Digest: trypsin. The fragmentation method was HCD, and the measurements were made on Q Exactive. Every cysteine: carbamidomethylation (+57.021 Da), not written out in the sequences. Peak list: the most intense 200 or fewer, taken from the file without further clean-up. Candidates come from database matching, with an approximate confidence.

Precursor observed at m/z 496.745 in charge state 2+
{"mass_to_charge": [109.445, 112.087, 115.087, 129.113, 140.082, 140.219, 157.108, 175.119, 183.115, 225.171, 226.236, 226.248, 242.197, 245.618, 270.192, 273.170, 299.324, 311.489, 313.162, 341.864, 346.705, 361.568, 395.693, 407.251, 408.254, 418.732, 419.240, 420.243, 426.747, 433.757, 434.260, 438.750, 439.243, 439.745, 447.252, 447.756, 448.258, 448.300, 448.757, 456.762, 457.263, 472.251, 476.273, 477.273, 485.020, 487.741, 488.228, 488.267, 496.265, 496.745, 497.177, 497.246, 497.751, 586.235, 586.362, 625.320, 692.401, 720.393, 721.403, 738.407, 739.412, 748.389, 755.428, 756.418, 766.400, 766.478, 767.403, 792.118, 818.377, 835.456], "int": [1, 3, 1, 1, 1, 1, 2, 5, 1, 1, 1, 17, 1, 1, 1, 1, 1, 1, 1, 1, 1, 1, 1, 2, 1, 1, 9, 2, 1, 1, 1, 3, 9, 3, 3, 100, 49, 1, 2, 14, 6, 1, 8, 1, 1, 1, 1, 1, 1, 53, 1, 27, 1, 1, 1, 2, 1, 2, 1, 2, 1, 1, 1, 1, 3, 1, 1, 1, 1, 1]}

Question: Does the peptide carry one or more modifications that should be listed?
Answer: Modified: yes (phosphorylation on S4).

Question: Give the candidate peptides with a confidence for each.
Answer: RIHS(ph)PFR (prob. 0.99)

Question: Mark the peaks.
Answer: y1 175.119; y3 419.240; y4 586.235; b2 270.192; b3 407.251; b6 818.377; y1-H2O 157.108; y5-H3PO4 625.320; y5-H3PO4++ 313.162; y6-H3PO4 738.407; b4-H3PO4 476.273; b6-H3PO4 720.393; a1 129.113; a2 242.197; parent-H3PO4++ 447.756; parent-H2O++ 487.741; parent-NH3++ 488.228; parent++ 496.745; Imm-R-NH3 112.087; b3 isotope 408.254; y3 isotope 420.243; parent-H3PO4++ isotope 448.258; parent-H3PO4++ 2nd isotope 448.757; b4-H3PO4 isotope 477.273; parent++ isotope 497.246; parent++ 2nd isotope 497.751; y6-H3PO4 isotope 739.412